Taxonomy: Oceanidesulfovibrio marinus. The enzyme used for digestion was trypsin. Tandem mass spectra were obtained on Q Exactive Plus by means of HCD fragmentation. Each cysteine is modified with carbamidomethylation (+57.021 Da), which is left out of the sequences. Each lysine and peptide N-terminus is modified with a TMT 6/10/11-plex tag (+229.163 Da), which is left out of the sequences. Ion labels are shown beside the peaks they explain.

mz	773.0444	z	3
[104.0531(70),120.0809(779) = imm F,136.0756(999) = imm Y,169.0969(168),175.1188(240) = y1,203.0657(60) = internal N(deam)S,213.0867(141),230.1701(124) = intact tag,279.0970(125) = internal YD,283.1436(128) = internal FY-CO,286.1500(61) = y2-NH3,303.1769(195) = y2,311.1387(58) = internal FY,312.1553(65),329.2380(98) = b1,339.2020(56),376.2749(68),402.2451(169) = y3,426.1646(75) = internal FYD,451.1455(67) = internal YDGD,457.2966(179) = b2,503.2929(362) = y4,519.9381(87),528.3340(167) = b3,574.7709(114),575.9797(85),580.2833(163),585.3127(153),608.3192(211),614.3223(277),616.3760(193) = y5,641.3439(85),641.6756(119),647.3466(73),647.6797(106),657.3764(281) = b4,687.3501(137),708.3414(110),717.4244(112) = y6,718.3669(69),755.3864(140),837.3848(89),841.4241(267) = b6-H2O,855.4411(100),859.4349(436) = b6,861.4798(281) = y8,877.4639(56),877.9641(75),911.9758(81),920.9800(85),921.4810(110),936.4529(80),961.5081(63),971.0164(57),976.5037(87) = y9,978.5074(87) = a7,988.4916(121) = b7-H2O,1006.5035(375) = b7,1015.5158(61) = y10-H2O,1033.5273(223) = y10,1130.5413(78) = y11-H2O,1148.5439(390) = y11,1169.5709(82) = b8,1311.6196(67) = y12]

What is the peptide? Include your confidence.
VQAEN(deam)SFYDGDSGTLTVQR (very likely)

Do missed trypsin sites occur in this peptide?
None were missed.

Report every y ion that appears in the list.
y1, y2, y3, y4, y5, y6, y8, y9, y10, y11 and y12.

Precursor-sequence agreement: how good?
m/z calculated: 773.0430. Resulting error: +1.8 ppm.

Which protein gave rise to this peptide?
Uncharacterized protein (DQK91_09305, A0A6P1ZHN8), residues 31 to 49.